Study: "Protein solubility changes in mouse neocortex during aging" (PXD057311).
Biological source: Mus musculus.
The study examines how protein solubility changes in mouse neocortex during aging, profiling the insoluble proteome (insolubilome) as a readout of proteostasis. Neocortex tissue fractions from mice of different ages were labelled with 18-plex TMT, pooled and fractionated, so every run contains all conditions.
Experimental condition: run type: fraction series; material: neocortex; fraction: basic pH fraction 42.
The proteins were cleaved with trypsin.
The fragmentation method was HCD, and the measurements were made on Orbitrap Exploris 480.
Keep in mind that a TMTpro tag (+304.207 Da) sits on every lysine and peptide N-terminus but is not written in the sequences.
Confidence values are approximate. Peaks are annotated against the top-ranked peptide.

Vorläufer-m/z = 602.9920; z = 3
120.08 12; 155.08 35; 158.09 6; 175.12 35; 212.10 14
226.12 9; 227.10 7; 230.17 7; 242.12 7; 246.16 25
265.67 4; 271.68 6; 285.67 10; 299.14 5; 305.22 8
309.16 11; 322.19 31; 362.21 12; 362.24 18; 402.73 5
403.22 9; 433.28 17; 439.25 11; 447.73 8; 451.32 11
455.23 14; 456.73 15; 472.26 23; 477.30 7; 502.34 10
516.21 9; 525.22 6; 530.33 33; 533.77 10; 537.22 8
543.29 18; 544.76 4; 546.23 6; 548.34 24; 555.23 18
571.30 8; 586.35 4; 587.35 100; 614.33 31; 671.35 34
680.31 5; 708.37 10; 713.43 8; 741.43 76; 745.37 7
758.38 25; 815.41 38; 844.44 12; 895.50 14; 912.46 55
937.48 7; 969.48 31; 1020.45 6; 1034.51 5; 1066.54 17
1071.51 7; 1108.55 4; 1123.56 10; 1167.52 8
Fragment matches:
  175.12 y1
  246.16 y2
  472.26 y4
  543.29 y5
  614.33 y6
  671.35 y7
  758.38 y8
  815.41 y9
  912.46 y10
  456.73 y10^2+
  969.48 y11
  1066.54 y12
  533.77 y12^2+
  1123.56 y13
  362.24 b1
  530.33 b3
  587.35 b4
  741.43 b6
  895.50 b8
  158.09 y1-NH3
  455.23 y4-NH3
  447.73 y10-H2O^2+
  502.34 a3
  713.43 a6
  155.08 int(GP)
  212.10 int(GPG)
  226.12 int(PAG)
  227.10 int(PE)
  242.12 int(PGS)
  299.14 int(GPGS)
  309.16 int(GPGP)
  305.22 intact tag
Leading candidate: GPAGPGPGPGSGAAPEAR (99%)
Modifications: only the fixed ones; Chemical formula: C71[13C]7H124N22[15N]2O25; Monoisotopic mass: 1805.9345 Da; Precursor error: +10.9 ppm; Explained intensity: 71%; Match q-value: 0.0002; Source protein: Disks large-associated protein 3 (Dlgap3, Q6PFD5); Residues the ladder does not order: P2-A3, P15-E16